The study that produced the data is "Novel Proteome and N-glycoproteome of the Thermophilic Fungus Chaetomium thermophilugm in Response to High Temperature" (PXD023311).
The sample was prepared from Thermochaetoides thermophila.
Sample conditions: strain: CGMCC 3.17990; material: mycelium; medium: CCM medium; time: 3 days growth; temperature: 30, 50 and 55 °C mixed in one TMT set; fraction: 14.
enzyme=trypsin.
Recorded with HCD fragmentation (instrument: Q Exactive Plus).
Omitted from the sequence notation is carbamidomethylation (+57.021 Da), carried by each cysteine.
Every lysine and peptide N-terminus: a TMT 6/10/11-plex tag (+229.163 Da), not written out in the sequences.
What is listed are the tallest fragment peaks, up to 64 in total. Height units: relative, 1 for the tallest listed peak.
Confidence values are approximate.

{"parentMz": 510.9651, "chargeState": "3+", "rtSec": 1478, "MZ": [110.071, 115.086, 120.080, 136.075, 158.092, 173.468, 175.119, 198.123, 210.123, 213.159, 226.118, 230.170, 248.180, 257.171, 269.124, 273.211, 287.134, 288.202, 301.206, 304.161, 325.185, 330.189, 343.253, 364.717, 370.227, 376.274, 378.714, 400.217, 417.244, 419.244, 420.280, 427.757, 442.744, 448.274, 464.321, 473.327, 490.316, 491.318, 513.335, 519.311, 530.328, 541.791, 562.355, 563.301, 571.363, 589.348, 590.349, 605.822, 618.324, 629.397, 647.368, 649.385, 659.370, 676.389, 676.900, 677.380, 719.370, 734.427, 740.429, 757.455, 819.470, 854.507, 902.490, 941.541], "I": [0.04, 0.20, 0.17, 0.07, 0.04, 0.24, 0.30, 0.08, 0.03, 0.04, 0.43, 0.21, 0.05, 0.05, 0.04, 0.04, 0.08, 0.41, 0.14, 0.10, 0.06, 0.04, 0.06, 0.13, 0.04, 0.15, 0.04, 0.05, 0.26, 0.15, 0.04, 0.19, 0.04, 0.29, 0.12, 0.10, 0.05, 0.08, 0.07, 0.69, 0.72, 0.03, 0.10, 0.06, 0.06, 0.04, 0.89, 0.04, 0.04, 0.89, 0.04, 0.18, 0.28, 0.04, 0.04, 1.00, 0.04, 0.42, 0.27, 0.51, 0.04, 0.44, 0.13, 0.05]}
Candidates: {"AFAASPQVLIER": "99%"}
Formula: C67[13C]4H116N17[15N]O19
Theoretical neutral mass: 1529.8769 Da
Precursor mass error: -2.2 ppm
Explained intensity: 76%
Bond coverage: 11 of 11
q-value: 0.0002
From protein: Pyrimidine-specific carbamoyl phosphate synthase-aspartate carbamoyl transferase (CTHT_0032600, G0S583)
Observed mass: 1529.873 Da
Order not shown by the fragments: none
What each peak is: 175.119 y1+; 304.161 y2+; 417.244 y3+; 530.328 y4+; 629.397 y5+; 757.455 y6+; 854.507 y7+; 427.757 y7++; 941.541 y8+; 301.206 b1+; 448.274 b2+; 519.311 b3+; 590.349 b4+; 677.380 b5+; 902.490 b7+; 158.092 y1-NH3+; 287.134 y2-NH3+; 400.217 y3-NH3+; 740.429 y6-NH3+; 370.227 y6-H2O++; 419.244 y7-NH3++; 659.370 b5-H2O+; 273.211 a1+; 420.280 a2+; 491.318 a3+; 562.355 a4+; 649.385 a5+; 198.123 internal-PQ-CO; 213.159 internal-VL; 226.118 internal-PQ; 325.185 internal-PQV; 120.080 immonium F; 230.170 intact tag